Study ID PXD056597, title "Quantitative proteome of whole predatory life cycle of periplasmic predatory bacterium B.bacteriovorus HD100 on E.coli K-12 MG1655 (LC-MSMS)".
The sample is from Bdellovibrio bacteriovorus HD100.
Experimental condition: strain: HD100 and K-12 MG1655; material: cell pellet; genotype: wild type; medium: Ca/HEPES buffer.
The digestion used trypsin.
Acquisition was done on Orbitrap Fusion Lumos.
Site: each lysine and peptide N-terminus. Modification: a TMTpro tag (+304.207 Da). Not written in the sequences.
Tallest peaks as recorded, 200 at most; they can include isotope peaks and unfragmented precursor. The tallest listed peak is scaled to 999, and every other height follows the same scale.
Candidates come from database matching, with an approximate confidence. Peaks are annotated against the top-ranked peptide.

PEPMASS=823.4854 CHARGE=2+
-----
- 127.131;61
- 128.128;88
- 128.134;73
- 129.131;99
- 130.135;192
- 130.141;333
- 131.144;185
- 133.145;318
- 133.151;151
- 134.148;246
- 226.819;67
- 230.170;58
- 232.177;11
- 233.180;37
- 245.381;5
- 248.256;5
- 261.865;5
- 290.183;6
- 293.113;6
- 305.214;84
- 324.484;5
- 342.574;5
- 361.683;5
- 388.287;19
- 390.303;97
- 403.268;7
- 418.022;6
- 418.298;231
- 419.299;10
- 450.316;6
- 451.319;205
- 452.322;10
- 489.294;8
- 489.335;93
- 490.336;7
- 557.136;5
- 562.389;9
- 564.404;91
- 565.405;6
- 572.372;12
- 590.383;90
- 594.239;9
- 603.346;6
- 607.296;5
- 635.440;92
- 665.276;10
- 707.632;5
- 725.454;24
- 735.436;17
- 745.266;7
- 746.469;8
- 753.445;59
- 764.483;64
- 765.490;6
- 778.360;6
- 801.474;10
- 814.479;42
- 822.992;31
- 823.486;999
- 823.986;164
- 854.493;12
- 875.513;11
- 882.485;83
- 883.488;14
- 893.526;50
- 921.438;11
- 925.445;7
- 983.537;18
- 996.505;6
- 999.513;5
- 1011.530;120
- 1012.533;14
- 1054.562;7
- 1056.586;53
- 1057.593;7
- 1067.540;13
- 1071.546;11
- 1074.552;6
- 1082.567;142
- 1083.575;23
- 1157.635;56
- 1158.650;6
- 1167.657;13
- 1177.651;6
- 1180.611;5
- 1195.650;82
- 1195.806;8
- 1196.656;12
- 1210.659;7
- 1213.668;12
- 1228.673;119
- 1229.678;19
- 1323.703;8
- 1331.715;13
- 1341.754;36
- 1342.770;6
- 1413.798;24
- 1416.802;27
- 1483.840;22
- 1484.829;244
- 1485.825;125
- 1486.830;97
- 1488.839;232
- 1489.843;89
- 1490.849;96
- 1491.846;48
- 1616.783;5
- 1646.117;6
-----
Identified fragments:
- 451.319: y(1) +K
- 564.404: y(2) +L
- 635.440: y(3) +A
- 764.483: y(4) +E
- 893.526: y(5) +E
- 1056.586: y(6) +Y
- 1157.635: y(7) +T
- 1228.673: y(8) +A
- 418.298: b(1) +I
- 489.335: b(2) +A
- 590.383: b(3) +T
- 753.445: b(4) +Y
- 882.485: b(5) +E
- 1011.530: b(6) +E
- 1082.567: b(7) +A
- 1195.650: b(8) +L
- 746.469: y(4)-H2O
- 875.513: y(5)-H2O
- 1210.659: y(8)-H2O
- 572.372: b(3)-H2O
- 735.436: b(4)-H2O
- 1177.651: b(8)-H2O
- 390.303: a(1)
- 562.389: a(3)
- 725.454: a(4)
- 854.493: a(5)
- 983.537: a(6)
- 1167.657: a(8)
- 814.479: precursor-H2O(2+)
- 823.486: precursor(2+)
- 293.113: int YE
- 305.214: cleaved tag
- 127.131: tag reporter
- 128.128: tag reporter
- 128.134: tag reporter
- 129.131: tag reporter
- 130.135: tag reporter
- 130.141: tag reporter
- 131.144: tag reporter
- 133.145: tag reporter
- 133.151: tag reporter
- 134.148: tag reporter
- 419.299: b(1)+i
- 452.322: y(1)+i
- 490.336: b(2)+i
- 565.405: y(2)+i
- 765.490: y(4)+i
- 823.986: precursor(2+)+i
- 883.488: b(5)+i
- 1012.533: b(6)+i
- 1057.593: y(6)+i
- 1083.575: b(7)+i
- 1196.656: b(8)+i
- 1229.678: y(8)+i
Top candidate: IATYEEALK
Confidence: very strong, 99%
Also possible: n/a
Elemental formula: C63[13C]14H126N12[15N]4O22; Monoisotopic mass: 1644.9584 Da; Backbone bonds with an ion: 8 of 8; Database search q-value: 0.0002; Protein: S1 motif domain-containing protein (Bd0954, Q6MPA5); Organism: Bdellovibrio bacteriovorus; Precursor neutral mass: 1644.956 Da